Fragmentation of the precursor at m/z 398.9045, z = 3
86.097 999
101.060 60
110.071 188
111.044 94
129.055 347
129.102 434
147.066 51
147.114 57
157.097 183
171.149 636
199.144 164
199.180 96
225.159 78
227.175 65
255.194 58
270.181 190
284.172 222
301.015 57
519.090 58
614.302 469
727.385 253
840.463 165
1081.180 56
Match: VVGVLLGSWHK, 0.99
PTMs: none
Calculated mass: 1193.6921 Da
Matched intensity: 83%
Bonds covered: 6 of 10
Precursor neutral mass: 1193.692 Da
Order not shown by the fragments: G3-V4, G7-W9
Ion assignments:
m/z 147.114: y1
m/z 284.172: y2
m/z 614.302: y5
m/z 727.385: y6
m/z 840.463: y7
m/z 199.144: b2
m/z 129.102: y1-H2O
m/z 171.149: a2
m/z 157.097: internal-VG
m/z 199.180: internal-LL-CO
m/z 227.175: internal-LL
m/z 270.181: internal-GVL
m/z 86.097: imm. L/I
m/z 110.071: imm. H

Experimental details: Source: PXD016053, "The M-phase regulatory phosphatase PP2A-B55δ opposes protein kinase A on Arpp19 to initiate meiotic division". Sample: Xenopus laevis. Proteins were subjected to digestion with trypsin. Data were collected on Q Exactive Plus.